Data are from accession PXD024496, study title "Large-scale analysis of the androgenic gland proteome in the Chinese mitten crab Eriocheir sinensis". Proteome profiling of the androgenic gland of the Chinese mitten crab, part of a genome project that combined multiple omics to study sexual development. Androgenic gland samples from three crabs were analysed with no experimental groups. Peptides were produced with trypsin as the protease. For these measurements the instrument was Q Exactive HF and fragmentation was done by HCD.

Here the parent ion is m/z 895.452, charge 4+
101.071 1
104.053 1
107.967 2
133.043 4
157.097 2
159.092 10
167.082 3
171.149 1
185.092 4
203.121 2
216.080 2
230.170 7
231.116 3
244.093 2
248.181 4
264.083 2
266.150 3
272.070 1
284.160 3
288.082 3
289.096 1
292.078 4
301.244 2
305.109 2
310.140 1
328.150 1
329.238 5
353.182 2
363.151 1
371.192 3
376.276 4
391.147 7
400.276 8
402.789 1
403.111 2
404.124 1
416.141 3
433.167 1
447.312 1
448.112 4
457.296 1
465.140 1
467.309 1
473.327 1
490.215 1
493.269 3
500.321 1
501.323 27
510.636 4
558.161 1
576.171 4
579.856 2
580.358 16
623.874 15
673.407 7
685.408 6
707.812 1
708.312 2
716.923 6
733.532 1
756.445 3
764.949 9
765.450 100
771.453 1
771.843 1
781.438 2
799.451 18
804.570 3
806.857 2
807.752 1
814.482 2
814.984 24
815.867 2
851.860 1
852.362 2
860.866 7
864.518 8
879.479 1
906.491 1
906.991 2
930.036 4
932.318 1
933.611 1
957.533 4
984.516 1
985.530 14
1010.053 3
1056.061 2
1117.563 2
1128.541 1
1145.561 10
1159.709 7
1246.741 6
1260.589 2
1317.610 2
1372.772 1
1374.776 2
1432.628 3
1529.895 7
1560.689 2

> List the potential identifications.
[TMT6plex]-VATPSNWC[Carbamidomethyl]N[Deamidated]GDQC[Carbamidomethyl]MVVPSVSPEEAK[TMT6plex]K[TMT6plex]
Conf.: secure, 98%

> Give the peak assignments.
m/z 376.276: y1
m/z 733.532: y2
m/z 804.570: y3
m/z 402.789: y3²⁺
m/z 933.611: y4
m/z 467.309: y4²⁺
m/z 1159.709: y6
m/z 580.358: y6²⁺
m/z 1246.741: y7
m/z 623.874: y7²⁺
m/z 673.407: y8²⁺
m/z 716.923: y9²⁺
m/z 1529.895: y10
m/z 765.450: y10²⁺
m/z 510.636: y10³⁺
m/z 814.984: y11²⁺
m/z 864.518: y12²⁺
m/z 930.036: y13²⁺
m/z 1010.053: y14²⁺
m/z 329.238: b1
m/z 400.276: b2
m/z 501.323: b3
m/z 685.408: b5
m/z 799.451: b6
m/z 985.530: b7
m/z 1145.561: b8
m/z 1260.589: b9
m/z 1317.610: b10
m/z 1432.628: b11
m/z 1560.689: b12
m/z 756.445: y10-H2O²⁺
m/z 781.438: b6-H2O
m/z 1128.541: b8-NH3
m/z 301.244: a1
m/z 473.327: a3
m/z 771.453: a6
m/z 957.533: a7
m/z 1117.563: a8
m/z 157.097: internal PS-CO
m/z 167.082: internal PS-H2O
m/z 185.092: internal PS
m/z 203.121: internal MV-CO
m/z 231.116: internal MV
m/z 244.093: internal DQ
m/z 264.083: internal C[Carbamidomethyl]M-CO
m/z 266.150: internal VPS-H2O
m/z 284.160: internal VPS
m/z 288.082: internal N[Deamidated]GD
m/z 289.096: internal QC[Carbamidomethyl]
m/z 292.078: internal C[Carbamidomethyl]M
m/z 371.192: internal PSVS
m/z 391.147: internal C[Carbamidomethyl]MV
m/z 404.124: internal DQC[Carbamidomethyl]
m/z 416.141: internal N[Deamidated]GDQ
m/z 448.112: internal C[Carbamidomethyl]N[Deamidated]GD
m/z 490.215: internal C[Carbamidomethyl]MVV
m/z 101.071: imm. Q
m/z 104.053: imm. M
m/z 133.043: imm. C(cam)
m/z 159.092: imm. W
m/z 230.170: tag ion

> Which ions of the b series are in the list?
b1, b2, b3, b5, b6, b7, b8, b9, b10, b11 and b12.